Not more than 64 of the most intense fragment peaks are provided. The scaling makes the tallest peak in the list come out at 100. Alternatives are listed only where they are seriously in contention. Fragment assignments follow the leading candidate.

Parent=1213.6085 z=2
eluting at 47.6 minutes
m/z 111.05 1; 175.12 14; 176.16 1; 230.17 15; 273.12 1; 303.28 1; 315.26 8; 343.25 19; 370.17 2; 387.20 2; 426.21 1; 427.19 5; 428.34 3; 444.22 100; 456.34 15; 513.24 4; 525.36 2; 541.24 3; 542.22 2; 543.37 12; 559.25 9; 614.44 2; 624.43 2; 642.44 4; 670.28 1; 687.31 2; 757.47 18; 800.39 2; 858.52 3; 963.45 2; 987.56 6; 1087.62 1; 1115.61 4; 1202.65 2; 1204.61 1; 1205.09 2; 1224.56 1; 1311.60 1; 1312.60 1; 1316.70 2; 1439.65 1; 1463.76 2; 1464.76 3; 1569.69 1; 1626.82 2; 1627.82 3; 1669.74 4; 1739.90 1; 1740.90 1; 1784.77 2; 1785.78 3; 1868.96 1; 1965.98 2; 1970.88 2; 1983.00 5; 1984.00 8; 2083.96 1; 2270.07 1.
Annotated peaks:
y1	175.12
intact tag	230.17
y2-NH3	273.12
a1	315.26
b1	343.25
y3-NH3	370.17
y3	387.20
y4-H2O	426.21
y4-NH3	427.19
a2	428.34
y4	444.22
b2	456.34
b3-H2O	525.36
y5-H2O	541.24
y5-NH3	542.22
b3	543.37
y5	559.25
a4	614.44
b4-H2O	624.43
b4	642.44
y6-NH3	670.28
y6	687.31
b5	757.47
y7	800.39
b6	858.52
y8	963.45
b7	987.56
a8	1087.62
b8	1115.61
b9	1202.65
precursor-H2O 2+	1204.61
precursor-NH3 2+	1205.09
y10	1224.56
y11	1311.60
y11 13C	1312.60
b10	1316.70
y12	1439.65
b11	1463.76
b11 13C	1464.76
b12	1626.82
b12 13C	1627.82
y14	1669.74
b13	1739.90
b13 13C	1740.90
y15	1784.77
y15 13C	1785.78
b15-NH3	1965.98
y17	1970.88
b15	1983.00
b15 13C	1984.00
y18	2083.96
Ranked matches:
#1 [TMT6plex]-LISVDTEQSNFYLQN[Deamidated]GPDR (99%)
Formula: C103[13C]4H165N26[15N]O37
Matched intensity: 97%
Protein: Ceruloplasmin (Cp, Q61147)
Residues: 44-62
Measured neutral mass: 2425.202 Da
Order not fixed by the main ion series: P17-D18

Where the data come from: Organism: Mus musculus. Recorded for this sample: strain: NOD; fraction: HiRIEF fraction 02. Proteolytic enzyme: trypsin. Tandem mass spectra were obtained on Q Exactive HF by means of HCD fragmentation.